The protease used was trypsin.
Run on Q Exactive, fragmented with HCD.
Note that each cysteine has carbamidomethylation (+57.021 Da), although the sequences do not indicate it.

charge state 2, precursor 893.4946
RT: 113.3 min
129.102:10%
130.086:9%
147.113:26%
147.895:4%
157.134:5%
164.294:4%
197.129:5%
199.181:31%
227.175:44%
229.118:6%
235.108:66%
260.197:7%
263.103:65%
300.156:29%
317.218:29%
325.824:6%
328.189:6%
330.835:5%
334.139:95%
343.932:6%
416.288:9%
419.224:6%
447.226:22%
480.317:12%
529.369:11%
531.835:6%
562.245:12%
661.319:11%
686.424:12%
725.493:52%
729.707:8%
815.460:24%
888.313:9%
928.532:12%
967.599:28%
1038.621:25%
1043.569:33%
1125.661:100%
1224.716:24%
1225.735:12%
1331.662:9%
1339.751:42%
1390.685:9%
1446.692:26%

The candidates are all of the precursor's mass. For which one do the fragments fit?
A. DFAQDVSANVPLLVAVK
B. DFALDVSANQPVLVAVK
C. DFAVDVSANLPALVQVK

B, that is, DFALDVSANQPVLVAVK.

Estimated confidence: secure
What each peak is:
129.102,y1-H2O
130.086,y1-NH3
147.113,y1
197.129,internal PV
229.118,internal LD
235.108,a2
263.103,b2
300.156,internal ALD
317.218,y3
328.189,internal LDV
334.139,b3
416.288,y4
447.226,b4
480.317,internal PVLVA
529.369,y5
562.245,b5
661.319,b6
725.493,y7
967.599,y9
1038.621,y10
1125.661,y11
1224.716,y12
1339.751,y13